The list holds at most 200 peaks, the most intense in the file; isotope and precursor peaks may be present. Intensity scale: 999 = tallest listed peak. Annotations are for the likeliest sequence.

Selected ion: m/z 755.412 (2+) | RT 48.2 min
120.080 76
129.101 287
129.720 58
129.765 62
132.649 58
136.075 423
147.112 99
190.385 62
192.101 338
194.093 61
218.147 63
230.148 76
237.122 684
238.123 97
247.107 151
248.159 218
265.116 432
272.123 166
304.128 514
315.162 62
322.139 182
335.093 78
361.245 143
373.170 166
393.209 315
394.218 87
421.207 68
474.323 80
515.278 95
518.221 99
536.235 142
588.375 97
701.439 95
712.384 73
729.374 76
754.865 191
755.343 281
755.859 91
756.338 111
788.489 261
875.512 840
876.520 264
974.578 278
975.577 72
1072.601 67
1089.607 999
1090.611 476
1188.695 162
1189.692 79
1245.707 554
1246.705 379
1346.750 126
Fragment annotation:
147.112,y1+
248.159,y2+
361.245,y3+
474.323,y4+
588.375,y5+
788.489,y7+
875.512,y8+
974.578,y9+
1089.607,y10+
1188.695,y11+
1245.707,y12+
1346.750,y13+
265.116,b2+
322.139,b3+
421.207,b4+
536.235,b5+
129.101,y1-H2O+
230.148,y2-H2O+
1072.601,y10-NH3+
247.107,b2-H2O+
304.128,b3-H2O+
518.221,b5-H2O+
237.122,a2+
393.209,a4+
272.123,internal-GVD
373.170,internal-TGVD
136.075,Imm-Y
238.123,a2+ iso1
876.520,y8+ iso1
975.577,y9+ iso1
1090.611,y10+ iso1
1189.692,y11+ iso1
1246.705,y12+ iso1
Peptide matches:
* YTGVDVSSLNLITK: confident, 99%
Mods: none
Formula: C67H112N16O23
Calculated mass: 1508.8086 Da
Matched intensity: 82%
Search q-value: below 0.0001
Taxon: Caenorhabditis elegans
Precursor neutral mass: 1508.809 Da

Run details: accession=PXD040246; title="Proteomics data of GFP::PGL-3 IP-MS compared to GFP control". The origin of the sample is Caenorhabditis elegans. Sample details: material: embryos; treatment: heat stress (26 °C); extract: GFP-Trap immunoprecipitation. The proteins had been digested by trypsin. Run on Orbitrap Exploris 480, fragmented with HCD.